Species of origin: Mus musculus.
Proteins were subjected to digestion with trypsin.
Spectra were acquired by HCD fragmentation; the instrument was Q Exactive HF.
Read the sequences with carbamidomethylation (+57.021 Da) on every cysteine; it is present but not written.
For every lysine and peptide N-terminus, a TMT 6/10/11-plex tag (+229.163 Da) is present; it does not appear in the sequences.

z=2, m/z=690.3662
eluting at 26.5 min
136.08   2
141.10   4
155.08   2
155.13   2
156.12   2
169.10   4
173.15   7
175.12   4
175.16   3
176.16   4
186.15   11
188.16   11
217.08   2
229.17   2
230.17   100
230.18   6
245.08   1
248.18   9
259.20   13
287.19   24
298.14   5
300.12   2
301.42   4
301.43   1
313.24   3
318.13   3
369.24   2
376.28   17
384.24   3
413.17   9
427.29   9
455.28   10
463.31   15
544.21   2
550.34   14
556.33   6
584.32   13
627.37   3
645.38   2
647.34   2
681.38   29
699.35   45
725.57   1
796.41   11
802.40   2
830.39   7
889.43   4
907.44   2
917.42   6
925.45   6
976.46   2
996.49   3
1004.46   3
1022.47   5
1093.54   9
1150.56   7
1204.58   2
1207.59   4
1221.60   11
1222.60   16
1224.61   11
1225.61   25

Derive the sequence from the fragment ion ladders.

For the precursor at m/z 690.3662 in charge state 2+, the neutral mass is 1378.718 Da.

y series, read from the C-terminus, starting from water plus a proton (19.018):
y1 376.28: +357.26 = K(+229.16)
y2 463.31: +87.03 = S
y3 550.34: +87.03 = S
y4 681.38: +131.04 = M
y5 796.41: +115.03 = D
y6 925.45: +129.04 = E
y7 996.49: +71.04 = A
y8 1093.54: +97.05 = P
Subtracting the last y ion from MH+: 286.19 = G with the terminal +229.16

b ladder, read from the N-terminal end, beginning with a proton (1.007):
b1 287.19: +286.18 = G with the terminal +229.16
b2 384.24: +97.05 = P
b3 455.28: +71.04 = A
b4 584.32: +129.04 = E
b5 699.35: +115.03 = D
b6 830.39: +131.04 = M
b7 917.42: +87.03 = S
b8 1004.46: +87.04 = S
Going from the last b ion to the whole peptide (MH+ minus water): 357.25 = K(+229.16)

Peptide match GPAEDMSSK; calc. mass 1378.717 Da.

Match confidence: firm
Peak assignments: 230.17 cleaved tag, 699.35 b5, 681.38 y4, 287.19 b1, 376.28 y1, 463.31 y2, 550.34 y3, 259.20 a1, 584.32 b4, 796.41 y5, 455.28 b3, 427.29 a3, 1093.54 y8, 413.17 internal PAED, 830.39 b6, 917.42 b7, 556.33 a4, 925.45 y6, 298.14 internal PAE, 889.43 a7, 141.10 internal PA-CO, 169.10 internal PA, 996.49 y7, 384.24 b2, 1004.46 b8, 217.08 internal ED-CO, 802.40 a6, 976.46 a8, 544.21 internal PAEDM, 907.44 y6-H2O, 245.08 internal ED